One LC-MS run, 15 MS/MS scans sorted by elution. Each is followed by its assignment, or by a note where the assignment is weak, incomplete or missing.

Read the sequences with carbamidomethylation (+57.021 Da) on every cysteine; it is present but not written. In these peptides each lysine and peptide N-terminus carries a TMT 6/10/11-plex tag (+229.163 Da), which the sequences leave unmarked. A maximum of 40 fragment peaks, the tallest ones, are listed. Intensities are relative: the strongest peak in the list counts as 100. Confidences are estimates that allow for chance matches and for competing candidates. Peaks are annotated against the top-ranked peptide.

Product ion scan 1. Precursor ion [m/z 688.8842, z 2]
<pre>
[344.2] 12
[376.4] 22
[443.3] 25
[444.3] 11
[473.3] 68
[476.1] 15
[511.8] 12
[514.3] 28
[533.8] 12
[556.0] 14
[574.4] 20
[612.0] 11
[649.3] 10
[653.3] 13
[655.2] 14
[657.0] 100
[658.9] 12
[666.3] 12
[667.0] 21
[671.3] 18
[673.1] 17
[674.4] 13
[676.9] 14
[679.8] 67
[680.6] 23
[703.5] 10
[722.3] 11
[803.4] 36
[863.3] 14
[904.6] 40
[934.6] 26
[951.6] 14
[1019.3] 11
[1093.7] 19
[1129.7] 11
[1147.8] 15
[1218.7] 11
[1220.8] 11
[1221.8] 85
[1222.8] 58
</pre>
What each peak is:
y1	376.4
y2	473.3
y3	574.4
y4	703.5
y5	863.3
y6	934.6
b2	344.2
b3	443.3
b4	514.3
b5	674.4
b6	803.4
b7	904.6
parent-H2O++	679.8
Peptide matches:
1. GGVACETPK	high, 99%
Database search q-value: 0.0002
Protein match: Splicing factor 3B subunit 1 (PAPYR_8983, A0ABQ8UF48)
Species: Paratrimastix pyriformis
Order taken from the database: G1-G2

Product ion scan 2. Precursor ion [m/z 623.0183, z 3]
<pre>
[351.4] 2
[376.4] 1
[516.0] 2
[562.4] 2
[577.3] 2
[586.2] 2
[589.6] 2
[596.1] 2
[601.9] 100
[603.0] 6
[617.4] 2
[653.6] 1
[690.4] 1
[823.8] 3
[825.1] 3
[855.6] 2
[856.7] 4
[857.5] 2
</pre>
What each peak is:
y5	690.4
b5++	516.0
Peptide matches:
1. NKPTMM(ox)GAGEK	low, 60%
2. NKPTM(ox)MGAGEK	very low, 30%
Protein match: Actin 2 (PAPYR_5869, A0ABQ8UGT6)
Species: Paratrimastix pyriformis

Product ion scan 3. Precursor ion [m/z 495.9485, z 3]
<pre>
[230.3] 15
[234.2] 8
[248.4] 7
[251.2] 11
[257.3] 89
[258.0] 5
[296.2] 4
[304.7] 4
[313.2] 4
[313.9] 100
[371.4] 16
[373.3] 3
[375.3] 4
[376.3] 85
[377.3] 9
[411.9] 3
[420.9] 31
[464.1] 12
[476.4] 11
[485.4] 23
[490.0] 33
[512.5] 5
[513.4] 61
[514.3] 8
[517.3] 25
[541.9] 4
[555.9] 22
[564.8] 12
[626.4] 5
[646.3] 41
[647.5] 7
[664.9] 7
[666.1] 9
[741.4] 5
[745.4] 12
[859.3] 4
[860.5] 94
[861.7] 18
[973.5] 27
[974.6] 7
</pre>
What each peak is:
y1	376.3
y2	513.4
y2++	257.3
y3	626.4
y3++	313.9
y4	741.4
y4++	371.4
y5++	420.9
y6++	485.4
b3	517.3
b4	646.3
b5	745.4
b5++	373.3
b6	860.5
b7	973.5
b8++	555.9
y5-H2O++	411.9
y6-H2O++	476.4
parent-H2O+++	490.0
y1 M+1	377.3
y2 M+1	514.3
b4 M+1	647.5
b7 M+1	974.6
Peptide matches:
1. ATDEVDIHK	high, 99%
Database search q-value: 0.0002
Protein match: Long-chain primary alcohol dehydrogenase AdhA (PAPYR_3614, A0ABQ8UM26)
Species: Paratrimastix pyriformis
Order taken from the database: A1-D3

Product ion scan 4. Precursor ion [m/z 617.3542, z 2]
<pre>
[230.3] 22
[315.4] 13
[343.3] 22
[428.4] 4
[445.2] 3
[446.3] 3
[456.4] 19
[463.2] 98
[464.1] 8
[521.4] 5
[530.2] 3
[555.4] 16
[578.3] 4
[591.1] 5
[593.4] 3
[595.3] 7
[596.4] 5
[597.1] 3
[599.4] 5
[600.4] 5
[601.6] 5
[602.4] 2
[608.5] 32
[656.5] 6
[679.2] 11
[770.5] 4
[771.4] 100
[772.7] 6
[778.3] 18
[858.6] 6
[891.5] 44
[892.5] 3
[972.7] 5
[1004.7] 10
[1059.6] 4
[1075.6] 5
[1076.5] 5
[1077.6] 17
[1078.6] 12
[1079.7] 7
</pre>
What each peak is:
y4	463.2
y5	578.3
y6	679.2
y7	778.3
y8	891.5
b1	343.3
b2	456.4
b3	555.4
b4	656.5
b5	771.4
b6	858.6
b7	972.7
b8	1059.6
y4-H2O	445.2
a1	315.4
a2	428.4
parent-H2O++	608.5
y4 M+1	464.1
y8 M+1	892.5
Peptide matches:
1. IIVTDSNSR	high, 99%
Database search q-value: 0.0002
Protein match: Protein kinase domain-containing protein (PAPYR_4837, A0ABQ8UPN3)
Species: Paratrimastix pyriformis
Order taken from the database: none

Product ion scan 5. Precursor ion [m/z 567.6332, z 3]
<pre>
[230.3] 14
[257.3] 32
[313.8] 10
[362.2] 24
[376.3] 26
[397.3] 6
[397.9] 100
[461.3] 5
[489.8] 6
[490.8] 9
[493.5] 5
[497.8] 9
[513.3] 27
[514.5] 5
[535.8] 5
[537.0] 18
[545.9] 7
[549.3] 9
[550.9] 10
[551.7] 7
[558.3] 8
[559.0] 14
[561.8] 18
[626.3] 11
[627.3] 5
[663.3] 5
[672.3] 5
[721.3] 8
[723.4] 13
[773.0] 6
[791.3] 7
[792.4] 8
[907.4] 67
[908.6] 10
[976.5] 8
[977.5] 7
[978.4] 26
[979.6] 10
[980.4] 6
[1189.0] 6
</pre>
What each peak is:
y1	376.3
y2	513.3
y2++	257.3
y3	626.3
y3++	313.8
y4	723.4
y4++	362.2
y5++	397.9
y7++	490.8
b2	461.3
b4	721.3
b5	792.4
b6	907.4
b7	978.4
b7++	489.8
b10++	663.3
parent-H2O+++	561.8
y2 M+1	514.5
y3 M+1	627.3
b7 M+1	979.6
Peptide matches:
1. ACMEADAPLHK	high, 99%
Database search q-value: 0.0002
Protein match: SET and MYND domain-containing protein (PAPYR_6609, A0ABQ8UEY2)
Species: Paratrimastix pyriformis
Order taken from the database: A1-C2, M3-E4

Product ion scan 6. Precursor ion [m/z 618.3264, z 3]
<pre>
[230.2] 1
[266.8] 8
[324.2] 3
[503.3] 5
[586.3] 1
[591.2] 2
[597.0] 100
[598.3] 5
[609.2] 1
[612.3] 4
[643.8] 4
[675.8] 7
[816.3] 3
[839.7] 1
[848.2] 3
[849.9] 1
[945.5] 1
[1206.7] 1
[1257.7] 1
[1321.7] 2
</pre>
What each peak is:
y2++	266.8
y3++	324.2
y7++	598.3
y9++	675.8
b3	503.3
b9	1206.7
b10	1321.7
parent-H2O+++	612.3
Peptide matches:
1. TGDVGM(ox)WVDDKR	fairly high, 90%
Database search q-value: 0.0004
Protein match: Long chain acyl-CoA synthetase 7 (PAPYR_4319, A0ABQ8UPX8)
Species: Paratrimastix pyriformis
Order taken from the database: T1-D3, V4-G5, M6-D9, K11-R12

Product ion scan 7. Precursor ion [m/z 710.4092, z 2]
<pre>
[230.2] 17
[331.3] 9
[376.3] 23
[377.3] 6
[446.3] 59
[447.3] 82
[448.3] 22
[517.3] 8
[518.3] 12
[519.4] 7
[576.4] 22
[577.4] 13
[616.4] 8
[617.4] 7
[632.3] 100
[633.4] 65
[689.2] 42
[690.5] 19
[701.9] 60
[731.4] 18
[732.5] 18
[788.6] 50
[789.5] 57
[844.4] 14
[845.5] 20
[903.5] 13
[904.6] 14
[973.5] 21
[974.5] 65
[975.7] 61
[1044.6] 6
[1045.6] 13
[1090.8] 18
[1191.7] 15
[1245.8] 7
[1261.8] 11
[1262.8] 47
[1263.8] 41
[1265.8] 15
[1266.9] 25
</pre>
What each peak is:
y1	376.3
y2	447.3
y3	576.4
y5	788.6
y6	903.5
y7	974.5
b1	331.3
b2	446.3
b3	517.3
b4	632.3
b5	731.4
b6	844.4
b7	973.5
b8	1044.6
parent-H2O++	701.9
y1 M+1	377.3
y2 M+1	448.3
Peptide matches:
1. TDADVLEAK	high, 99%
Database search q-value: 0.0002
Protein match: Dolichyl-diphosphooligosaccharide--protein glycosyltransferase subunit 1 (PAPYR_1777, A0ABQ8UTC9)
Species: Paratrimastix pyriformis
Order taken from the database: none

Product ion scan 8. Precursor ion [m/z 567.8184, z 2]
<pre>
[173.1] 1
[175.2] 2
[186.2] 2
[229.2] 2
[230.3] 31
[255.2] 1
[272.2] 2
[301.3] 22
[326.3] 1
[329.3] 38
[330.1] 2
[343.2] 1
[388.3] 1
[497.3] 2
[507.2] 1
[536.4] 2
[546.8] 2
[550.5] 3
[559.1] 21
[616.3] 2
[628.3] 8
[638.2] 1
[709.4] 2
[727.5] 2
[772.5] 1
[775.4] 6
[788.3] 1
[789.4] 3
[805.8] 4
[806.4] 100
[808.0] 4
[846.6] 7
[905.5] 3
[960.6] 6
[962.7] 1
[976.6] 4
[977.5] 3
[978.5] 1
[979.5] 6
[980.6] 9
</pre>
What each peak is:
y7	806.4
b1	329.3
b3	497.3
b4	628.3
b5	775.4
b6	846.6
b7	960.6
y7-NH3	789.4
a1	301.3
parent-H2O++	559.1
Peptide matches:
1. VPAMFANR	high, 99%
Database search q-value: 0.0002
Protein match: Small ribosomal subunit protein eS1 (PAPYR_7899, A0ABQ9YMN6)
Species: Paratrimastix pyriformis
Order taken from the database: P2-A3

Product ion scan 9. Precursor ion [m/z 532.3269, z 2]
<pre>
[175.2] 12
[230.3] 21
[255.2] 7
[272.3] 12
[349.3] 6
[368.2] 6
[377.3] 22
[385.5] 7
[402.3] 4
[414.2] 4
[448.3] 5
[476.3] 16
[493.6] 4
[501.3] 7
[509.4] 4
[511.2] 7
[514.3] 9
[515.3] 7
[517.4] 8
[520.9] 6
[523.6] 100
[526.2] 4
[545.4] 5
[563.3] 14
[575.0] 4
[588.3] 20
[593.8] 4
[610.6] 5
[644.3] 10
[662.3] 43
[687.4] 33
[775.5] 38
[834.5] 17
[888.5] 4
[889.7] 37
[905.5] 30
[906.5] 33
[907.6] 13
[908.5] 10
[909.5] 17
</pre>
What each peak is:
y1	175.2
y3	402.3
y4	501.3
y5	588.3
y6	687.4
b1	377.3
b2	476.3
b3	563.3
b4	662.3
b5	775.5
b3-H2O	545.4
b4-H2O	644.3
a1	349.3
a2	448.3
parent-H2O++	523.6
Peptide matches:
1. FVSVLNR	high, 99%
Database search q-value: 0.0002
Protein match: GPI anchored protein (PAPYR_1979, A0ABQ8UQH4)
Species: Paratrimastix pyriformis
Order taken from the database: none

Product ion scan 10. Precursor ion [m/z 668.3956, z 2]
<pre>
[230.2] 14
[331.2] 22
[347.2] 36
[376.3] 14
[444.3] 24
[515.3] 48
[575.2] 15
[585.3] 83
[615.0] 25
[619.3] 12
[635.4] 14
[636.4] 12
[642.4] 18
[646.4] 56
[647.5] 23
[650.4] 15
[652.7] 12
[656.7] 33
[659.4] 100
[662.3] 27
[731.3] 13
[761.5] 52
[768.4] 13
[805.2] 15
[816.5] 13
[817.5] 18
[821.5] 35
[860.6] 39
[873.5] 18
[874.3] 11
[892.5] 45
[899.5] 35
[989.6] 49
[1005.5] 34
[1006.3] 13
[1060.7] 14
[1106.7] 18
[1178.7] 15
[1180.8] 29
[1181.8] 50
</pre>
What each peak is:
y3	347.2
y5	575.2
y7	821.5
y8	892.5
y9	1005.5
b1	331.2
b2	444.3
b3	515.3
b4	662.3
b5	761.5
b6	860.6
b7	989.6
b8	1060.7
parent-H2O++	659.4
y9 M+1	1006.3
Peptide matches:
1. TLAFVVEATR	high, 99%
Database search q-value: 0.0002
Protein match: CSD domain-containing protein (PAPYR_2055, A0ABQ8UVT6)
Species: Paratrimastix pyriformis
Order taken from the database: T9-R10

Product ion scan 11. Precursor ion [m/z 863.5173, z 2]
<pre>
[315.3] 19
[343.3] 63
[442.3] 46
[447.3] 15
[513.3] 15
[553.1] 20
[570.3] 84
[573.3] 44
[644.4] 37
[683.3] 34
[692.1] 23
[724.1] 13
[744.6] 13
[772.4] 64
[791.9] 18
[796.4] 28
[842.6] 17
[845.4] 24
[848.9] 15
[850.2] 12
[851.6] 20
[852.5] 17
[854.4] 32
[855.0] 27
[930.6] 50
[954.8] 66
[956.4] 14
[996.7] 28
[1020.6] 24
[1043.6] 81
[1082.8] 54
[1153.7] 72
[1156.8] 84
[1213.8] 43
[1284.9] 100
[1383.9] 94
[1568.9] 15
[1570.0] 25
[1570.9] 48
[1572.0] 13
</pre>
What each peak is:
y5	513.3
y6	570.3
y7	683.3
y8	796.4
y10	954.8
y11	1082.8
y12	1153.7
y13	1284.9
y14	1383.9
b1	343.3
b2	442.3
b3	573.3
b4	644.4
b5	772.4
b7	930.6
b8	1043.6
b9	1156.8
b10	1213.8
b6-NH3	842.6
a1	315.3
a5	744.6
parent-H2O++	854.4
Peptide matches:
1. LVMAQSALLGPGALR	high, 99%
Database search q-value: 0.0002
Protein match: F-box domain-containing protein (PAPYR_8922, A0ABQ8U9N6)
Species: Paratrimastix pyriformis
Order taken from the database: S6-A7, P11-R15

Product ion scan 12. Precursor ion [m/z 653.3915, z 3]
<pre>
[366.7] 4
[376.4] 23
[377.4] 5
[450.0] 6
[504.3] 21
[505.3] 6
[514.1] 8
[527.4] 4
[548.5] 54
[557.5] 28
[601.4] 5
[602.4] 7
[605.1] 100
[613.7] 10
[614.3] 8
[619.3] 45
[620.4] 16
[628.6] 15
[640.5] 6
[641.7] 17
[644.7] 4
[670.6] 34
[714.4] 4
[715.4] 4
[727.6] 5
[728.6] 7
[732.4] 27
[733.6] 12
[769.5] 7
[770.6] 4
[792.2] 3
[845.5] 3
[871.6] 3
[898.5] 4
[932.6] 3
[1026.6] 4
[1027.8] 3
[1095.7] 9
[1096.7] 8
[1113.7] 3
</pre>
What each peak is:
y1	376.4
y2	504.3
y3	619.3
y4	732.4
y4++	366.7
y5	845.5
y6	932.6
b3	527.4
b4	640.5
b5	769.5
b6	898.5
b6++	450.0
b7	1026.6
b8	1113.7
b8++	557.5
b9++	613.7
b10++	670.6
b12++	792.2
y3-H2O	601.4
y3-NH3	602.4
y4-H2O	714.4
b8-H2O	1095.7
b8-H2O++	548.5
b9-H2O++	605.1
y1 M+1	377.4
y2 M+1	505.3
y3 M+1	620.4
y4 M+1	733.6
b5 M+1	770.6
Peptide matches:
1. IALLEEQSLLDQK	high, 99%
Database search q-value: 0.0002
Protein match: Uncharacterized protein (PAPYR_10927, A0ABQ8UAN0)
Species: Paratrimastix pyriformis
Order taken from the database: I1-L3

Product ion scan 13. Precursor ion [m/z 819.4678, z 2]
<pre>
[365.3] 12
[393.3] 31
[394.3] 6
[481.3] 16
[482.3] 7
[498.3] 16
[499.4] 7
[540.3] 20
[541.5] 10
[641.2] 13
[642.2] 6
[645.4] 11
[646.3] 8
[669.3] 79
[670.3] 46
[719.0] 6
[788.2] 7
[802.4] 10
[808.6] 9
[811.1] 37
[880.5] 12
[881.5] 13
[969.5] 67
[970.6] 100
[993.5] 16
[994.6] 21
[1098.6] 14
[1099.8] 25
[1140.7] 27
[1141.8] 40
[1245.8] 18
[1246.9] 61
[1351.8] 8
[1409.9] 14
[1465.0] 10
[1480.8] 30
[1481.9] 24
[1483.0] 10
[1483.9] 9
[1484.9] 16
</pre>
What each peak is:
y4	498.3
y5	645.4
y8	969.5
y9	1098.6
y10	1245.8
b1	393.3
b2	540.3
b3	669.3
b5	880.5
b6	993.5
b7	1140.7
y4-NH3	481.3
a1	365.3
a3	641.2
b1 M+1	394.3
y4-NH3 M+1	482.3
y4 M+1	499.4
b2 M+1	541.5
b3 M+1	670.3
Peptide matches:
1. YFEPNLFPLLR	high, 99%
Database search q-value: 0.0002
Protein match: Uncharacterized protein (PAPYR_2284, A0ABQ8USD0)
Species: Paratrimastix pyriformis
Order taken from the database: P4-N5, P8-R11

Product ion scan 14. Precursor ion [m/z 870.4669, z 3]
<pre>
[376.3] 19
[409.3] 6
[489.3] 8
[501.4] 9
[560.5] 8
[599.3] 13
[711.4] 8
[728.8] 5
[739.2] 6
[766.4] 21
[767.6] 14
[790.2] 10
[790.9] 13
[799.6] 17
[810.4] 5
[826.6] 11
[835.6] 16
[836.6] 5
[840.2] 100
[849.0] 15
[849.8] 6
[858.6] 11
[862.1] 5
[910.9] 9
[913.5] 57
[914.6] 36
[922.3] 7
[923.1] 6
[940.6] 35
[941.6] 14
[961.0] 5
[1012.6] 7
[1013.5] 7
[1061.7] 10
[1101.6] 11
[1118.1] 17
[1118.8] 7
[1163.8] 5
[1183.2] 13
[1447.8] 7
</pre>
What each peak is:
y3	409.3
y6	766.4
y7	913.5
y8	1012.6
y15++	835.6
b3	501.4
b5	711.4
b8	940.6
b15++	799.6
b16++	849.0
y15-H2O++	826.6
y16-H2O++	862.1
b16-H2O++	840.2
b15-H2O++ or b15-NH3++	790.9
y7 M+1	914.6
b8 M+1	941.6
Peptide matches:
1. ASLPLSAAPTEGDGTVFPFLYAR	fairly high, 90%
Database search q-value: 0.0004
Protein match: O-ureido-D-serine cyclo-ligase (PAPYR_1461, A0ABQ8URQ4)
Species: Paratrimastix pyriformis
Order taken from the database: A1-L3, P4-L5, S6-A8, P9-T15, P18-L20, Y21-R23

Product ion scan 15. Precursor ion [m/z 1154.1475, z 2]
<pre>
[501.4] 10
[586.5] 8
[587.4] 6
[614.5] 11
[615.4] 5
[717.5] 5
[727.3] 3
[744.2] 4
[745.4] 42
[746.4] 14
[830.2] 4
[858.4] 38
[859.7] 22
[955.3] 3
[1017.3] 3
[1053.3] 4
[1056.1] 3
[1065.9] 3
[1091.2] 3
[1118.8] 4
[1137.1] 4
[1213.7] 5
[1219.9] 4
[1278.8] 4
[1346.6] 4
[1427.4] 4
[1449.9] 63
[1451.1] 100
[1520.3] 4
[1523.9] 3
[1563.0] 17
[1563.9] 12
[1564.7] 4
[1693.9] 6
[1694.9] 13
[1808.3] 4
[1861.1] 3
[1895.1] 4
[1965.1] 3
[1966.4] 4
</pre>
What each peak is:
y13	1449.9
y14	1563.0
y15	1693.9
y18	1965.1
b3	501.4
b4	614.5
b5	745.4
b6	858.4
y11-NH3	1278.8
b5-H2O	727.3
a4	586.5
a5	717.5
b4 M+1	615.4
b5 M+1	746.4
y14 M+1	1563.9
Peptide matches:
1. LASLMIPGLLMTYATMPVR	fairly high, 90%
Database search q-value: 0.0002
Protein match: Uncharacterized protein (PAPYR_6968, A0ABQ8UDY3)
Species: Paratrimastix pyriformis
Order taken from the database: A2-S3, P7-R19

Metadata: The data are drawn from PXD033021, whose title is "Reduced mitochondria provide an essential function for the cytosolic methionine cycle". This sample is of Paratrimastix pyriformis origin. Sample details: material: cells; tmt channels: differential centrifugation subcellular fractions (LOPIT). The peptides result from digestion with trypsin. Instrument and fragmentation method: Orbitrap Fusion, CID. The fragment scans are low resolution (about ±0.5 m/z).